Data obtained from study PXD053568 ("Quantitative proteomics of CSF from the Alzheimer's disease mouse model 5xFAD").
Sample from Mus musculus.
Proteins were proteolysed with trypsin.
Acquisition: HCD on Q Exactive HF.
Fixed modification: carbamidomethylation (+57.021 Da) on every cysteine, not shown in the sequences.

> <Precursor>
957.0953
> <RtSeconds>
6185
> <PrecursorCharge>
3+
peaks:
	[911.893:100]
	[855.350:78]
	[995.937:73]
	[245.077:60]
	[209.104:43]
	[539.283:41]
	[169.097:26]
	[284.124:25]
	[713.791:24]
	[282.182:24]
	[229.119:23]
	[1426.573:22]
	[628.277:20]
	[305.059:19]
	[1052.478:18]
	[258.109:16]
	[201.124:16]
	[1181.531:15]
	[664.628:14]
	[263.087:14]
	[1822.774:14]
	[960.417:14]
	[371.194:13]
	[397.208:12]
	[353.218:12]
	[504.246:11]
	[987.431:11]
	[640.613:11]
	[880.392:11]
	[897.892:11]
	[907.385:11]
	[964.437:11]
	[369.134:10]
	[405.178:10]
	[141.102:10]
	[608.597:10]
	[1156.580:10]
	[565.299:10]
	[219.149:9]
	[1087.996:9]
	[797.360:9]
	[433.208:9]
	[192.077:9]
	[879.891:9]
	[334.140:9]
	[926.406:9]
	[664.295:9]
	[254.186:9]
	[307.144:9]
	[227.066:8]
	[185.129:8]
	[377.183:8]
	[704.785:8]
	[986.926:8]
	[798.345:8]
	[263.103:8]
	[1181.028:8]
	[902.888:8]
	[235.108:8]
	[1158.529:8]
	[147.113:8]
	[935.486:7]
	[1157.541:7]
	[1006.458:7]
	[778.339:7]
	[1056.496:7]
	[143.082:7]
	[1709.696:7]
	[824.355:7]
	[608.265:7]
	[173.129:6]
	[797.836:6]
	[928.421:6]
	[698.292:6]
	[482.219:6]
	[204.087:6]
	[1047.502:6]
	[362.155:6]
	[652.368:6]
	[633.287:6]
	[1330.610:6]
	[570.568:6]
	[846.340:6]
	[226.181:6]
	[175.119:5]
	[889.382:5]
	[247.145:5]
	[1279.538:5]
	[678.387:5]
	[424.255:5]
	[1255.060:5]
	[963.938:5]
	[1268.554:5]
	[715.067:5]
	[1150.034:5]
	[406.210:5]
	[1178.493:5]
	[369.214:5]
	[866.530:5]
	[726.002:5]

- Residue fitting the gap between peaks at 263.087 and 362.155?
  The distance between the peaks is 99.068, which fits the residue mass of valine (V), 99.068.

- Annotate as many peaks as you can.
  263.087 = y(2) +ED; 362.155 = y(3) +V; 1047.502 = y(10); 209.104 = b(2) +AH; 369.134 = b(3) +C; 482.219 = b(4) +L; 698.292 = b(6) +SE; 797.360 = b(7) +V; 926.406 = b(8) +E; 1178.493 = b(10) +HD; 1279.538 = b(11) +T; 1426.573 = b(12) +M(+15.99); 713.791 = b(12)^2; 797.836 = b(14)^2 +PA; 1709.696 = b(15) +D; 855.350 = b(15)^2; 1822.774 = b(16) +L; 911.893 = b(16)^2; 960.417 = b(17)^2 +P; 995.937 = b(18)^2 +A; 1052.478 = b(19)^2 +I; 1087.996 = b(20)^2 +A; 1181.028 = b(22)^2 +AD; 245.077 = y(2)-H2O; 704.785 = b(12)-H2O^2; 846.340 = b(15)-H2O^2; 902.888 = b(16)-H2O^2; 986.926 = b(18)-H2O^2; 141.102 = int(PA-CO); 143.082 = int(AA); 169.097 = int(PA); 173.129 = int(LS-CO); 185.129 = int(AI); 201.124 = int(LS); 219.149 = int(FV-CO); 229.119 = int(EV); 235.108 = int(DF-CO); 247.145 = int(FV); 258.109 = int(AAD); 263.103 = int(DF); 282.182 = int(LPA); 284.124 = int(PAD); 334.140 = int(ADF); 353.218 = int(PAIA); 371.194 = int(IAAD); 397.208 = int(PADL); 405.178 = int(AADF); 424.255 = int(PAIAA); 433.208 = int(ADFV); 539.283 = int(PAIAAD); 565.299 = int(PADLPA); 987.431 = b(18)-H2O^2 13C; 1181.531 = b(22)^2 13C

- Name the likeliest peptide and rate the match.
  AHCLSEVEHDTM(+15.99)PADLPAIAADFVED
Estimated probability: 99%
Lower-ranked matches: -